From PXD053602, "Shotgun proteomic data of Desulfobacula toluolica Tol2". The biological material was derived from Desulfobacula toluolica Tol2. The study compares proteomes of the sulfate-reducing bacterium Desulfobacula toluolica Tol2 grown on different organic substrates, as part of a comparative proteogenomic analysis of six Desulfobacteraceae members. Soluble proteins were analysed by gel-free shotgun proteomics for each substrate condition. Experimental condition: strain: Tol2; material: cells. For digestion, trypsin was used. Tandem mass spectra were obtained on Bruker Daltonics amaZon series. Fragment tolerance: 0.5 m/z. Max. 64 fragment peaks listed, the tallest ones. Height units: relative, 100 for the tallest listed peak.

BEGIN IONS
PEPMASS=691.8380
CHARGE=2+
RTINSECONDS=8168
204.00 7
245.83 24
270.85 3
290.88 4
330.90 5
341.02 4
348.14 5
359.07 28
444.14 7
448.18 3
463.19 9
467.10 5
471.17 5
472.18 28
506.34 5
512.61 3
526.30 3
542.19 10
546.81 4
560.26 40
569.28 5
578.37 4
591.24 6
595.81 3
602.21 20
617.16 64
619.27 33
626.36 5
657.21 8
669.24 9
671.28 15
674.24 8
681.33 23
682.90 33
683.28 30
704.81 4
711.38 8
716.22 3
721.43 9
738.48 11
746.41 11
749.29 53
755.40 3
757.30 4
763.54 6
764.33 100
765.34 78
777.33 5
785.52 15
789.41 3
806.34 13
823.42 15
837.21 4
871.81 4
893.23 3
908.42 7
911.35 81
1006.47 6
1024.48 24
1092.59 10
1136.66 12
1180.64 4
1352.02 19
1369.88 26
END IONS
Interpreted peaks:
y2: 204.00
y4: 348.14
y5: 463.19
y6: 560.26
y7: 617.16
y8: 764.33
y9: 911.35
y10: 1024.48
y10^2+: 512.61
y11^2+: 569.28
y12^2+: 626.36
b3: 359.07
b4: 472.18
b5: 619.27
b7: 823.42
b10: 1092.59
y6-18: 542.19
y10-18: 1006.47
b3-18: 341.02
b5-17: 602.21
b6-17: 749.29
b7-17: 806.34
a4: 444.14
a5: 591.24
parent-18^2+: 682.90
First choice: MNILFFGPN[Deamidated]GSGK
ID confidence: confident
Alternatives: none close
Calculated mass: 1381.6700 Da | Error: -6.2 ppm | Explained intensity: 60% | Precursor neutral mass: 1381.661 Da | Stretches of unproven order: G12-K13